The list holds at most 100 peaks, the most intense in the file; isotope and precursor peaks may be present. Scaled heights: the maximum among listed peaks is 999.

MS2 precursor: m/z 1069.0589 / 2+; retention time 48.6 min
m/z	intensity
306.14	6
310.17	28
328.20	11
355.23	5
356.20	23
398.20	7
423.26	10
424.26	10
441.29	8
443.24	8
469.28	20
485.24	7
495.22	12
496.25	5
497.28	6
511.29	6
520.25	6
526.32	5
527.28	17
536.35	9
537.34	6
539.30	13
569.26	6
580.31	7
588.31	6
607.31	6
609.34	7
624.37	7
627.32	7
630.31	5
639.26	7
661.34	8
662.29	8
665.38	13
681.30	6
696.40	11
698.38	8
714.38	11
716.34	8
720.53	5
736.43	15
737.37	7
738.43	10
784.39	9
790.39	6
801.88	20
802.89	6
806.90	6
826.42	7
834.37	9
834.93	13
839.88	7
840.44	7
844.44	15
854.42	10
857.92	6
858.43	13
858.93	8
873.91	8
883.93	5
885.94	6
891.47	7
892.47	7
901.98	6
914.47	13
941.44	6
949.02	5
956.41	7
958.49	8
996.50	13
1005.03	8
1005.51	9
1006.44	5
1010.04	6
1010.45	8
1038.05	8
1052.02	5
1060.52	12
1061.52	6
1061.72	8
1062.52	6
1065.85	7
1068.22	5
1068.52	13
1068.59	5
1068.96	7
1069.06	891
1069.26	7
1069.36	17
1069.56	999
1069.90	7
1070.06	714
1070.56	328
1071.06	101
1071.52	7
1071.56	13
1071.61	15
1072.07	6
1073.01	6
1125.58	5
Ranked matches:
- GANLLSSAEDTKDVAEILYK (99%)
PTMs: none
Theoretical neutral mass: 2136.0950 Da
Intensity explained: 81%
Bonds covered: 9 of 19
Observed mass: 2136.103 Da
Ions assigned: p^2 13C at 1069.56, p^2 at 1069.06, p^2 13C2 at 1070.06, p^2 13C3 at 1070.56, y2 at 310.17, b5 at 469.28, y6 at 736.43, y5 at 665.38, y15^2 at 834.93, b18^2 at 914.47, y18-NH3^2 at 996.50, p-NH3^2 at 1060.52, b8 at 714.38, y3 at 423.26, y4 at 536.35, y18^2 at 1005.03, y15-NH3^2 at 826.42, y16^2 at 891.47, b10-NH3 at 941.44, b17^2 at 857.92

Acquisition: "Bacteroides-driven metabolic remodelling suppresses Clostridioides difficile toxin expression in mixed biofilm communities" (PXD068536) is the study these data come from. This sample is of Phocaeicola dorei CL02T00C15 origin. The study asks how Bacteroides species change Clostridioides difficile toxin expression in mixed biofilms. Proteomics compares Phocaeicola (Bacteroides) dorei biofilms grown alone with biofilms co-cultured with C. difficile, three biological replicates each. Biofilms in SAB+ medium under anaerobic conditions; tryptic digestion; label-free nanoLC (C18 PepSep) coupled to timsTOF Pro in DDA-PASEF mode. Recorded for this sample: strain: CL02T00C15; medium: SAB+ broth. The digestion used trypsin. The measurements were made on timsTOF Pro.